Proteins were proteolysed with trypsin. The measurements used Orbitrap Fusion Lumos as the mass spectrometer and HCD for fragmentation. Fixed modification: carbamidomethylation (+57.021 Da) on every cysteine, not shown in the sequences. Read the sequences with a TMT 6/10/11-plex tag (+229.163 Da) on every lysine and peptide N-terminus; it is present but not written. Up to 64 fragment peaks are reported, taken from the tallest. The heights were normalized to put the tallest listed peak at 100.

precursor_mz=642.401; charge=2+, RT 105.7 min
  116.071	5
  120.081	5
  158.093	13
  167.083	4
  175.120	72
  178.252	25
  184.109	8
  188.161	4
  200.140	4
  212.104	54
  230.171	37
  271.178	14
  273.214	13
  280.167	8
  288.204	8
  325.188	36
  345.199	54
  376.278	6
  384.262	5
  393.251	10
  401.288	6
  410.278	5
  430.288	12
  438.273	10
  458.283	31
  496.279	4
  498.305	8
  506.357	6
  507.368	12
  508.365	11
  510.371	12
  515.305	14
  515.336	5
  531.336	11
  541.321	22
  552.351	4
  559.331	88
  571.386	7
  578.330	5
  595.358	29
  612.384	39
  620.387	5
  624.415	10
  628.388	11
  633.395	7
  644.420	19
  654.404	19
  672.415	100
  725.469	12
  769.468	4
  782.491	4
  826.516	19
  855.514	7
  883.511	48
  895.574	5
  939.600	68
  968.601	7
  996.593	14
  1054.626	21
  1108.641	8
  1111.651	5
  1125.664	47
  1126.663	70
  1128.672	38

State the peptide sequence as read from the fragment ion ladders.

A neutral mass of 1282.787 Da follows from the precursor at m/z 642.401 with charge 2+.

y series, C-terminal residue first, counted from water plus a proton (19.018):
y1 175.120: +156.102 = R
y2 288.204: +113.084 = L/I
y3 401.288: +113.084 = L/I
y4 515.336: +114.048 = N
y5 612.384: +97.048 = P
y6 725.469: +113.085 = L/I
y7 826.516: +101.047 = T
y8 939.600: +113.084 = L/I
Step from the final y ion to the whole peptide (MH+): 344.19 = D with the terminal +229.16

The b ions, taken from the N-terminus, build up from a proton (1.007):
b1 345.199: +344.192 = D with the terminal +229.16
b2 458.283: +113.084 = L/I
b3 559.331: +101.048 = T
b4 672.415: +113.084 = L/I
b5 769.468: +97.053 = P
b6 883.511: +114.043 = N
b7 996.593: +113.082 = L/I
Last b -> MH+ - H2O (whole peptide): 269.19 = possibly L/I + R (order not shown)

Spectrum assigned to DLTIPNLLR (calc. 1282.781 Da). The masses do not tell L from I, so that choice is not read from the ladders.

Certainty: 99%
Identified fragments: 175.120 (y1), 288.204 (y2), 401.288 (y3), 515.336 (y4), 612.384 (y5), 725.469 (y6), 826.516 (y7), 939.600 (y8), 345.199 (b1), 458.283 (b2), 559.331 (b3), 672.415 (b4), 769.468 (b5), 883.511 (b6), 996.593 (b7), 158.093 (y1-NH3), 271.178 (y2-NH3), 384.262 (y3-NH3), 498.305 (y4-NH3), 595.358 (y5-NH3), 541.321 (b3-H2O), 654.404 (b4-H2O), 430.288 (a2), 531.336 (a3), 644.420 (a4), 855.514 (a6), 968.601 (a7), 633.395 (p-H2O^2), 184.109 (internal-PN-CO), 212.104 (internal-PN), 325.188 (internal-IPN), 438.273 (internal-IPNL), 230.171 (cleaved tag)